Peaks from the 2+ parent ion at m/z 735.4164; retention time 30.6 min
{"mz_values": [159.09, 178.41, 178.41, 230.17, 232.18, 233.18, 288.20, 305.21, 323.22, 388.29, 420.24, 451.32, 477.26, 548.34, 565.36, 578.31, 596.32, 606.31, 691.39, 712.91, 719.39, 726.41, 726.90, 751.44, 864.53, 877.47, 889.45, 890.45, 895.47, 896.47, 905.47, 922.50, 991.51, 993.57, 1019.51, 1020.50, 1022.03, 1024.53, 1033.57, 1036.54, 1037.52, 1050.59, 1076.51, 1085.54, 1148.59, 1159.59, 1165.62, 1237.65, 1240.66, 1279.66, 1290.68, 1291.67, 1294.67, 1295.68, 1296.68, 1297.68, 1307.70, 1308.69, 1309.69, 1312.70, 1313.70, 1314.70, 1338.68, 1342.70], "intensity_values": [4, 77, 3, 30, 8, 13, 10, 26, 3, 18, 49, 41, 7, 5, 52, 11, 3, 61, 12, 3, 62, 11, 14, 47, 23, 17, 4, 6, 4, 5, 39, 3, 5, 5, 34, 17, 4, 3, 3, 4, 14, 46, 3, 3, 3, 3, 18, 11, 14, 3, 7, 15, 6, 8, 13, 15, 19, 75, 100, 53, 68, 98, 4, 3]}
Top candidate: (tmtpro)-DGELWNK(tmtpro)
Est. probability: 99%
PTMs: a TMTpro tag on the N-terminus and a TMTpro tag on K7 | Calculated mass: 1468.8171 Da | Precursor error: +0.8 ppm | Explained intensity: 43% | Bonds covered: 6 of 6 | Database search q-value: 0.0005
Assignments:
- 451.32: y1+
- 565.36: y2+
- 751.44: y3+
- 864.53: y4+
- 993.57: y5+
- 1050.59: y6+
- 420.24: b1+
- 477.26: b2+
- 606.31: b3+
- 719.39: b4+
- 905.47: b5+
- 1019.51: b6+
- 548.34: y2-NH3+
- 1033.57: y6-NH3+
- 578.31: a3+
- 691.39: a4+
- 877.47: a5+
- 991.51: a6+
- 726.41: precursor-H2O++
- 726.90: precursor-NH3++
- 159.09: W immonium
- 305.21: cleaved tag

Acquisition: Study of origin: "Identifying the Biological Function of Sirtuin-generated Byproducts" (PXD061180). Species: Homo sapiens. Experimental condition: strain: HCT116; material: cell lysate; extract: soluble fraction after 48-58 °C heat gradient; multiplexed treatments: water control, O-acetyl-ADP-ribose, ADP-ribose, nicotinamide, NAD, AMP (1 mM each). Protease for the digest: trypsin. MS2 spectra: HCD, acquired on Orbitrap Fusion Lumos.